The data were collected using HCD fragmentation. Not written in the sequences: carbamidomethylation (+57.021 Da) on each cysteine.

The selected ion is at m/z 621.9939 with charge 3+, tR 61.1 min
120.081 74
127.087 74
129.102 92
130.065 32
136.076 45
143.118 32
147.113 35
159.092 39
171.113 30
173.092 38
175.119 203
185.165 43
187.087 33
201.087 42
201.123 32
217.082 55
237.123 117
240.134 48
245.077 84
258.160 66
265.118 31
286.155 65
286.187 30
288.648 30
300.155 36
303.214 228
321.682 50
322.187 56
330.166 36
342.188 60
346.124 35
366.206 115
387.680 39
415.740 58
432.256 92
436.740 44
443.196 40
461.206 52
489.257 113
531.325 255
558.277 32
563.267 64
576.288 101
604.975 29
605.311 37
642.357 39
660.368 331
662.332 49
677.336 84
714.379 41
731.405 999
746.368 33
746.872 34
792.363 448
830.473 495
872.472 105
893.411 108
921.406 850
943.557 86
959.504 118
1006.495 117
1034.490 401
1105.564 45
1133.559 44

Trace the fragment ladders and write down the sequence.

The precursor, m/z 621.9939 with charge state 3+, has neutral mass 1862.960 Da.

y ladder, read from the C-terminal end, beginning with water plus a proton (19.018):
y1 175.119: +156.101 = R
y2 303.214: +128.095 = K
y3 432.256: +129.042 = E
y4 531.325: +99.069 = V
y5 660.368: +129.043 = E
y6 731.405: +71.037 = A
y7 830.473: +99.068 = V
y8 943.557: +113.084 = L/I
What is left from the last y ion to MH+: 920.41 = an unresolved gap

The b ladder begins at 1.007 (a proton) and is read from the N-terminus:
b? 342.188: +341.181 = an unresolved gap
b? 489.257: +147.069 = F
b? 576.288: +87.031 = S
b? 677.336: +101.048 = T
b? 792.363: +115.027 = D
b? 921.406: +129.043 = E
b? 1034.490: +113.084 = L/I
b? 1133.559: +99.069 = V

Partial sequence: {341.181}FSTDELVAEVEKR. L is written for L/I.

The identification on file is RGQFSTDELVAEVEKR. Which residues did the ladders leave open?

RGQ accounts for the 341.181 gap (calc. 341.181).
Calculated mass 1862.949 Da; observed 1862.960 Da.

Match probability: 0.99
Assignments: 120.081 imm. F, 143.118 VA-CO internal, 171.113 VA internal, 173.092 AE-CO internal, 175.119 y1, 201.087 AE internal, 217.082 TD internal, 245.077 DE internal, 286.187 y2-NH3, 288.648 b5²⁺, 300.155 VAE internal, 303.214 y2, 321.682 y5-H2O²⁺, 330.166 b6-H2O²⁺, 342.188 b3, 346.124 TDE internal, 366.206 y6²⁺, 387.680 b7-H2O²⁺, 415.740 y7²⁺, 432.256 y3, 461.206 b8²⁺, 489.257 b4, 531.325 y4, 558.277 b5-H2O, 576.288 b5, 642.357 y5-H2O, 660.368 y5, 677.336 b6, 714.379 y6-NH3, 731.405 y6, 792.363 b7, 830.473 y7, 893.411 a8, 921.406 b8, 943.557 y8, 1006.495 a9, 1034.490 b9, 1105.564 a10, 1133.559 b10